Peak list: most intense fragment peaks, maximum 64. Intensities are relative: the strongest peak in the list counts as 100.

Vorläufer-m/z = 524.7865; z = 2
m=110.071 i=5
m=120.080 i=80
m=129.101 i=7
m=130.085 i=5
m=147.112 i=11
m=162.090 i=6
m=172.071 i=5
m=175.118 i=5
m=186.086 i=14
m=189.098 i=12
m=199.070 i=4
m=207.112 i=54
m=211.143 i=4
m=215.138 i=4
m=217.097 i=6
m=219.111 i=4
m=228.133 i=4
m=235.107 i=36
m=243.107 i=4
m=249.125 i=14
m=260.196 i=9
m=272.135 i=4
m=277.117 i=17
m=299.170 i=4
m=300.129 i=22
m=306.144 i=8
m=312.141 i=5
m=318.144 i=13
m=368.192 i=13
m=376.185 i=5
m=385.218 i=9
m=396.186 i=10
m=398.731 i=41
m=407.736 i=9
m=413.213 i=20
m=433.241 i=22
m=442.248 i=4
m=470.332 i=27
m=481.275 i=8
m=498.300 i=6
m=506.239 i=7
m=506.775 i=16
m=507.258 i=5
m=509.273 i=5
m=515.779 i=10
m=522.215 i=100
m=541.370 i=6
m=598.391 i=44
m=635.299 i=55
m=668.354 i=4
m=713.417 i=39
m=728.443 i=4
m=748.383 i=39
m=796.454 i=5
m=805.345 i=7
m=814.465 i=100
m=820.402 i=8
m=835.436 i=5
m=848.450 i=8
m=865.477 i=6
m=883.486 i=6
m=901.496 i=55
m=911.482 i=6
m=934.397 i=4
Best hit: FSTDGAPLLK
Confidence: 99%
Lower-ranked matches: -
PTMs: none
Molecular formula: C48H77N11O15
Calculated monoisotopic mass: 1047.5601 Da
Explained intensity: 53%
Order not fixed by the main ion series: P7-L8
What each peak is: 120.080 Imm-F; 129.101 y1-H2O; 130.085 y1-NH3; 147.112 y1; 207.112 a2; 211.143 internal PL; 217.097 b2-H2O; 235.107 b2; 260.196 y2; 318.144 b3-H2O; 398.731 y8-H2O++; 407.736 y8++; 442.248 y9-H2O++; 470.332 y4; 515.779 precursor-H2O++; 541.370 y5; 598.391 y6; 713.417 y7; 796.454 y8-H2O; 814.465 y8; 883.486 y9-H2O; 901.496 y9

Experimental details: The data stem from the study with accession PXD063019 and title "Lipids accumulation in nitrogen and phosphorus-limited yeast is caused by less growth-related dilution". Species listed for the study: Yarrowia lipolytica and Rhodotorula toruloides. Recorded for this sample: strain: IFO0880; material: cells; method: label-free data-dependent acquisition, Orbitrap Fusion Lumos. The proteins had been digested by trypsin. MS2 fragmentation method: HCD.